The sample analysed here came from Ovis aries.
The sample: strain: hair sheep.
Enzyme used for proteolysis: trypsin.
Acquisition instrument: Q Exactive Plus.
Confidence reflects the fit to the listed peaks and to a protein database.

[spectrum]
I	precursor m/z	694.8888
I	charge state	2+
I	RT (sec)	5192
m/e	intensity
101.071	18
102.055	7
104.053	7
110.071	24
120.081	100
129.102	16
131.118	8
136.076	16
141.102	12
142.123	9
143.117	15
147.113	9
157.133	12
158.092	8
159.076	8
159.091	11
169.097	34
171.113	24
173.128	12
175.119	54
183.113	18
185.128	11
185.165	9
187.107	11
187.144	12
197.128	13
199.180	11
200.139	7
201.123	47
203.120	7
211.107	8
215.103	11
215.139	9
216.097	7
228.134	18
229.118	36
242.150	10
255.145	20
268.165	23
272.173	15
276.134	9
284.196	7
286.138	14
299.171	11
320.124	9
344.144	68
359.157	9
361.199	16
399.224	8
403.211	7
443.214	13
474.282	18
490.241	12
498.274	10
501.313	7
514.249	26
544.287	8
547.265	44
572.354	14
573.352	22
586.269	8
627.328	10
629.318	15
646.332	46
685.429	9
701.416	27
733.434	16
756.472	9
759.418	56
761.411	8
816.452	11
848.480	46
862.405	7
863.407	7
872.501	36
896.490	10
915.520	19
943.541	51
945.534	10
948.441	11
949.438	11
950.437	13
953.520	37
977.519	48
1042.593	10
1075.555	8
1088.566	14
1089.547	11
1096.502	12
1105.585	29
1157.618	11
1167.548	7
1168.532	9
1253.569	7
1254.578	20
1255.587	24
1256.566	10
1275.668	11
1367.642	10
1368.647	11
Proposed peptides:
  LGLQEFQVLWR, probability 99%
Formula: C66H101N17O16; Error: +1.3 ppm; Backbone bonds with an ion: 10 of 10; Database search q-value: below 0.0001; From protein: Calpain 11 (CAPN11, A0AC11CJD5); Position in protein: 604-614; Species: Ovis aries; Stretches of unproven order: none
Peaks accounted for:
imm. F: 120.081
y1: 175.119
y7: 977.519
y6: 848.480
y8: 1105.585
y5: 701.416
b2: 171.113
y4: 573.352
imm. Q: 101.071
y3: 474.282
y2: 361.199
a2: 143.117
y8-17: 1088.566
y10: 1275.668
imm. W: 159.091
int(GLQ): 299.171
y8-18(2+): 544.287
y1-17: 158.092
imm. E: 102.055
b3: 284.196